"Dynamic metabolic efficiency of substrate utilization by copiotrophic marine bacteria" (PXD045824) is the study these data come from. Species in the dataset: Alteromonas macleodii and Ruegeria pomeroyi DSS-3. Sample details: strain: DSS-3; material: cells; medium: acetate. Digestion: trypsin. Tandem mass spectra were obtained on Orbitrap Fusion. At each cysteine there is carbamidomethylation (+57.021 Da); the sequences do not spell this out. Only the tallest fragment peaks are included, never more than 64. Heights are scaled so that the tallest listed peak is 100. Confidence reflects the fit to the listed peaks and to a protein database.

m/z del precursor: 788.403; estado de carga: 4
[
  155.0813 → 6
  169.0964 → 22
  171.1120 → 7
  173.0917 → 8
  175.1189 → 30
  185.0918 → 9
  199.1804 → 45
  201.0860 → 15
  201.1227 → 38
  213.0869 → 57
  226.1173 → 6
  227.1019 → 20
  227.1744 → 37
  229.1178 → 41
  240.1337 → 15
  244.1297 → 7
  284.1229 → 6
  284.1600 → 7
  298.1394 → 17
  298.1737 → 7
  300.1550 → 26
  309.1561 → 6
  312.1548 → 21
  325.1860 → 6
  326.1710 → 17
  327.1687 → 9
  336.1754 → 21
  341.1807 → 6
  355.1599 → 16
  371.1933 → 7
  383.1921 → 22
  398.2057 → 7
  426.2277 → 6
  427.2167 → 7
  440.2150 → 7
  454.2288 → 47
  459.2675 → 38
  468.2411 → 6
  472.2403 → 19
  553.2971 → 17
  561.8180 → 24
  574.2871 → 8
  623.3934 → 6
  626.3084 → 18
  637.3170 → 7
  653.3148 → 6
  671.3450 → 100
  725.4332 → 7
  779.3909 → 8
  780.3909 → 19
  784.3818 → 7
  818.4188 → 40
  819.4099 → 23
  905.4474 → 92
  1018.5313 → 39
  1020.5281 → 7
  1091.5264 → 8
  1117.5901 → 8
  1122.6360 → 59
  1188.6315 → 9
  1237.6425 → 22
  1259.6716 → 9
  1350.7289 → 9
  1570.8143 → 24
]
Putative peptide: VEAATPAASALDGTPDIPDVAAVLSFPDAAAAR
Match probability: 90%
Calculated mass: 3149.5881 Da
Intensity explained: 71%
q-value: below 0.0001
From protein: DUF1330 domain-containing protein (SPO3302, Q5LNB0)
Residues: 63-95
Species: Ruegeria pomeroyi
Fragment matches: y7 = 671.3450, y9 = 905.4474, internal-PD = 213.0869, b5-H2O = 454.2288, b2 = 229.1178, y8 = 818.4188, y10 = 1018.5313, a2 = 201.1227, y5 = 459.2675, y1 = 175.1189, b3 = 300.1550, y16 = 1570.8143, internal-PDVA = 383.1921, internal-PA = 169.0964, y7(2+) = 336.1754, internal-PDV = 312.1548, b5 = 472.2403, b9-H2O = 780.3909, internal-PDVAAV = 553.2971, internal-PDI = 326.1710, internal-PDAA = 355.1599, internal-PAA = 240.1337, internal-EA = 201.0860, y12 = 1188.6315, y13 = 1259.6716, y7-H2O(2+) = 327.1687, internal-PD-CO = 185.0918, y11 = 1117.5901, internal-AT = 173.0917, y6 = 574.2871, internal-TPDI = 427.2167, internal-VA = 171.1120, internal-PDIPDV = 637.3170, internal-AAT = 244.1297, b4 = 371.1933, internal-PAASA = 398.2057, internal-AATP = 341.1807, internal-AAT-H2O = 226.1173, internal-AT-H2O = 155.0813, internal-PDA = 284.1229